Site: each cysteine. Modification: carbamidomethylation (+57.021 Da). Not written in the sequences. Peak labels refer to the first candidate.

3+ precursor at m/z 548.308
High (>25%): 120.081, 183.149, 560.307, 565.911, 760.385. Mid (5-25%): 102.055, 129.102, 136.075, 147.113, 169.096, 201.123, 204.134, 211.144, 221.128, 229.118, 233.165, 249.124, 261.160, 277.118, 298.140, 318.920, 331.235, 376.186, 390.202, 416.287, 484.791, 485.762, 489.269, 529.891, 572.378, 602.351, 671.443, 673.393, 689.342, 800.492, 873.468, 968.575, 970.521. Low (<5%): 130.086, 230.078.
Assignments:
102.055 → immonium E
120.081 → immonium F
129.102 → y1-H2O
130.086 → y1-NH3
147.113 → y1
169.096 → AP internal
183.149 → PL-CO internal
201.123 → EV-CO internal
211.144 → PL internal
229.118 → EV internal
230.078 → ND internal
233.165 → a2
249.124 → FE-CO internal
261.160 → b2
277.118 → FE internal
331.235 → y3
376.186 → FEV internal
390.202 → b3
485.762 → y9²⁺
489.269 → b4
560.307 → y5
602.351 → b5
673.393 → b6
689.342 → y6
760.385 → y7
873.468 → y8
970.521 → y9
Plausible peptides:
1. IFEVLAPLAENDAIK	confident, 99%
Mods: none
Protein: Rap1 GTPase-GDP dissociation stimulator 1 (RAP1GDS1, P52306)
Residues: 244-258
Species: Homo sapiens
Order not fixed by the main ion series: I1-F2, N11-D12, A13-I14

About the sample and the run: This sample is of Homo sapiens origin. Recorded for this sample: material: colorectal tissue, microdissected cells (FFPE); clinical group: cancer. Fragmented by HCD.